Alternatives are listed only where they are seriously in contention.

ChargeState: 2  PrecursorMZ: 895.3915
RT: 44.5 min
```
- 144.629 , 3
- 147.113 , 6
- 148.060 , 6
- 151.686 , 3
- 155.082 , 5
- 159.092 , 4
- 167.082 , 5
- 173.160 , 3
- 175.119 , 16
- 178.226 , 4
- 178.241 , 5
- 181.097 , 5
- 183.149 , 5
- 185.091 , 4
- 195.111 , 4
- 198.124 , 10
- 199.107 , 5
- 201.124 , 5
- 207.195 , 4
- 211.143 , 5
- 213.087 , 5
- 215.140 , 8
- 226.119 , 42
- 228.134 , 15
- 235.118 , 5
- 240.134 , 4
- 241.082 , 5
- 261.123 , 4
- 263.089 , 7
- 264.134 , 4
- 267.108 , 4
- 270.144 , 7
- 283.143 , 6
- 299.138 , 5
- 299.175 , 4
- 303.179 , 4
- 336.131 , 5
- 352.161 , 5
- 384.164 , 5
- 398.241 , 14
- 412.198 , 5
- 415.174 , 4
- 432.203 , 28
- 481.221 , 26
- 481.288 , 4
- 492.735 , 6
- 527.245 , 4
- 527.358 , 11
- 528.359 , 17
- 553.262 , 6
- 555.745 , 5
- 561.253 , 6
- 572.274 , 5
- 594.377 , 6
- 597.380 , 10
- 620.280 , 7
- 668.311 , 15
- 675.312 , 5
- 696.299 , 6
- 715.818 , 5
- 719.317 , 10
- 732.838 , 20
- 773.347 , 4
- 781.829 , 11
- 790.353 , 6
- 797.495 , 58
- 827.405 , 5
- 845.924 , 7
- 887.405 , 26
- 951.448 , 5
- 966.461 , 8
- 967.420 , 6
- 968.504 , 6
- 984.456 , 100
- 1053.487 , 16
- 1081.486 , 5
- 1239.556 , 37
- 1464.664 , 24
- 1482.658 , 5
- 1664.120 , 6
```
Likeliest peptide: VQPQWS(ph)PPAGTEPC(cam)R
How sure: very strong, 99%
Chemical formula: C74H113N22O26PS
Precursor error: +1.7 ppm
Explained intensity: 52%
Bonds covered: 8 of 14
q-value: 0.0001
Protein: Cysteine--tRNA ligase, cytoplasmic (Cars1, Q9ER72)
Position in protein: 97-111
Measured neutral mass: 1788.768 Da
Ion assignments: y1 175.119, y3 432.203, y4 561.253, y6 719.317, y7 790.353, y8 887.405, y9 984.456, y9(2+) 492.735, y13(2+) 781.829, b2 228.134, y3-NH3 415.174, y9-H2O 966.461, y9-NH3 967.420, y10-H3PO4 1053.487, y10-H3PO4(2+) 527.245, y11-H3PO4 1239.556, y11-H3PO4(2+) 620.280, y13-H3PO4 1464.664, y13-H3PO4(2+) 732.838, int PP 195.111, int QP-CO 198.124, int QP 226.119, int PQW 412.198, int PPAGTE 553.262, imm W 159.092

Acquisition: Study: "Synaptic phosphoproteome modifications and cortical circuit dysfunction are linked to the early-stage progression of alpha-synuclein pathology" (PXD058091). Source organism: Mus musculus. Proteolytic enzyme: trypsin. Instrument: Orbitrap Fusion Lumos, HCD.